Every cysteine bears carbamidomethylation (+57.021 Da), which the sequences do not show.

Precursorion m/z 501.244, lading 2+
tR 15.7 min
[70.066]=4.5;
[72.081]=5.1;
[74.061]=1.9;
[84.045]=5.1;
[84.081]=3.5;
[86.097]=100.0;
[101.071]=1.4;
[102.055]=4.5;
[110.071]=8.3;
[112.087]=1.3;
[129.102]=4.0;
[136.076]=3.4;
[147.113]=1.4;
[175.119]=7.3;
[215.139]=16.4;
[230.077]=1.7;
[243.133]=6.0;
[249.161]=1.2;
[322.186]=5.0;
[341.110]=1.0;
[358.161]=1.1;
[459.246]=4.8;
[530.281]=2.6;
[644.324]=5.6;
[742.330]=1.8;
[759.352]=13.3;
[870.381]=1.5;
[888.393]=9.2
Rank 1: IEDNAHFR - confident, 99%
Modifications: none | Theoretical neutral mass: 1000.4726 Da | Bonds covered: 7 of 7 | Protein match: Inner membrane protein YjcH (yjcH, P0AF54) | Protein positions: 9-16 | Species: Escherichia coli | Order not fixed by the main ion series: none
Peak identities:
[70.066]=4.5 none;
[72.081]=5.1 none;
[74.061]=1.9 none;
[84.045]=5.1 imm. E-H2O;
[84.081]=3.5 none;
[86.097]=100.0 imm. L/I;
[101.071]=1.4 none;
[102.055]=4.5 imm. E;
[110.071]=8.3 imm. H;
[112.087]=1.3 imm. R-NH3;
[129.102]=4.0 none;
[136.076]=3.4 none;
[147.113]=1.4 none;
[175.119]=7.3 y1;
[215.139]=16.4 a2;
[230.077]=1.7 DN internal;
[243.133]=6.0 b2;
[249.161]=1.2 none;
[322.186]=5.0 y2;
[341.110]=1.0 none;
[358.161]=1.1 b3;
[459.246]=4.8 y3;
[530.281]=2.6 y4;
[644.324]=5.6 y5;
[742.330]=1.8 y6-NH3;
[759.352]=13.3 y6;
[870.381]=1.5 y7-H2O;
[888.393]=9.2 y7

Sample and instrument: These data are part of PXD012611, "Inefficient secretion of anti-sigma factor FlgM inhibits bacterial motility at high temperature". Sample source (organism): Escherichia coli. Proteolytic enzyme: trypsin. Spectra were acquired on Q Exactive.